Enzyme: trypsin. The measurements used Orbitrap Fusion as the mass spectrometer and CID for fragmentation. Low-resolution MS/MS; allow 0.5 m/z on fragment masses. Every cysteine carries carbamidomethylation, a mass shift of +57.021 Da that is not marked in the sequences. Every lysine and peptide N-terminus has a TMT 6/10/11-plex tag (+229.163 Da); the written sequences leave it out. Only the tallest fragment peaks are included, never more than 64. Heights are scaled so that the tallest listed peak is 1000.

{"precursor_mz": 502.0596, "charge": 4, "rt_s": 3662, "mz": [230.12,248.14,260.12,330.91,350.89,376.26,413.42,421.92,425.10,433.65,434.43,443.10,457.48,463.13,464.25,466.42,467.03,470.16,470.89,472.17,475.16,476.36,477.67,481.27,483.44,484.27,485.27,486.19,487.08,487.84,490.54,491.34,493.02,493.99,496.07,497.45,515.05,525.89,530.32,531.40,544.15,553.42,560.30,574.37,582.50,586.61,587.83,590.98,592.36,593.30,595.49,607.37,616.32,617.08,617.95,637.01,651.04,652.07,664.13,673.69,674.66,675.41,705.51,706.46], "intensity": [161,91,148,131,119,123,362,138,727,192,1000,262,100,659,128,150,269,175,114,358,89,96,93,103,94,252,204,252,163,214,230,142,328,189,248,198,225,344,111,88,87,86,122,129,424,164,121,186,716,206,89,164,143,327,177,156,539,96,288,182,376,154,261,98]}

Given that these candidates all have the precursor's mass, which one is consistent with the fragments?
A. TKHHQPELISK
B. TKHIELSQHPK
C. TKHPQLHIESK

C (TKHPQLHIESK). Matched b and y ions by option: 8 for A, 7 for B and 16 for C.

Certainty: 99%
Interpreted peaks: {"376.26": "y1", "413.42": "b3(2+)", "421.92": "y5(2+)", "434.43": "b7(3+)", "463.13": "y2", "464.25": "y2+i", "472.17": "b8(3+)", "525.89": "b5(2+)", "582.50": "b6(2+)", "590.98": "y8(2+)", "592.36": "y3", "593.30": "y3+i", "651.04": "b7(2+)", "705.51": "y4", "706.46": "y4+i"}